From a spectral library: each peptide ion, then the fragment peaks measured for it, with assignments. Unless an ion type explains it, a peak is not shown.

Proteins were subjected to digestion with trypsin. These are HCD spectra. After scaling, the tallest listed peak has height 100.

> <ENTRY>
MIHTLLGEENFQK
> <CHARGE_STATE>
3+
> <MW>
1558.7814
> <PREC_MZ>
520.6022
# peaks
110.07   100 Imm-H | 120.08   69 Imm-F | 129.10   45 y1-H2O+ | 130.09   22 y1-NH3+ | 147.11   27 y1+ | 159.08   19 internal-GE-CO | 187.07   24 internal-GE | 187.14   28 internal-TL-CO | 215.14   13 internal-TL | 217.14   18 a2+ |
221.10   25 internal-HT-H2O | 226.08   6 internal-EN-H2O | 239.11   31 internal-HT | 244.09   14 internal-EN | 251.15   20 internal-IH | 257.16   25 y2-H2O+ | 258.14   46 y2-NH3+ | 275.17   14 y2+ | 276.13   15 internal-FQ | 334.19   16 internal-IHT-H2O |
352.20   6 internal-IHT | 364.18   13 b3-H2O+ | 382.19   46 b3+ | 422.24   17 y3+ | 465.23   46 b4-H2O+ | 483.24   39 b4+ | 536.28   20 y4+ | 568.33   5 a5+ | 578.31   20 b5-H2O+ | 596.33   6 b5+ |
647.32   12 y5-H2O+ | 665.33   17 y5+ | 851.39   17 y7+
//
Conf.: 0.99

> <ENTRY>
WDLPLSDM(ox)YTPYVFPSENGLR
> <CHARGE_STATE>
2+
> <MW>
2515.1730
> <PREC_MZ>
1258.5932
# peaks
175.12   23 y1+ | 183.15   39 internal-LP-CO | 211.14   25 internal-LP | 233.13   7 internal-PY-CO | 261.12   8 internal-PY | 263.07   4 internal-DM(ox) | 280.16   9 internal-PLS-H2O | 298.17   15 internal-PLS | 302.11   32 b2+ | 311.10   4 internal-M(ox)Y |
326.17   3 internal-DLP | 345.22   11 y3+ | 350.10   11 internal-SDM(ox) | 360.19   8 internal-PYV | 362.17   3 internal-YTP | 413.20   30 internal-PLSD | 415.20   10 b3+ | 428.17   3 internal-PSEN | 442.24   9 y4-NH3+ | 459.27   25 y4+ |
461.24   3 internal-TPYV | 512.25   9 b4+ | 560.23   8 internal-PLSDM(ox) | 675.34   8 y6+ | 712.37   3 b6+ | 723.30   6 internal-PLSDM(ox)Y | 755.36   13 y7-NH3+ | 772.39   73 y7+ | 902.44   9 y8-NH3+ | 919.46   52 y8+ |
1018.53   13 y9+ | 1181.60   6 y10+ | 1261.62   7 y11-NH3+ | 1278.65   100 y11+ | 1379.69   17 y12+ | 1380.70   17 y12+ isotope | 1542.74   16 y13+ | 1625.79   8 y14-CH4SO+ | 1740.81   7 y15-CH4SO+ | 1827.85   11 y16-CH4SO+ |
2037.99   3 y18-CH4SO+ | 2039.01   6 y18-CH4SO+ isotope
//
Conf.: 0.99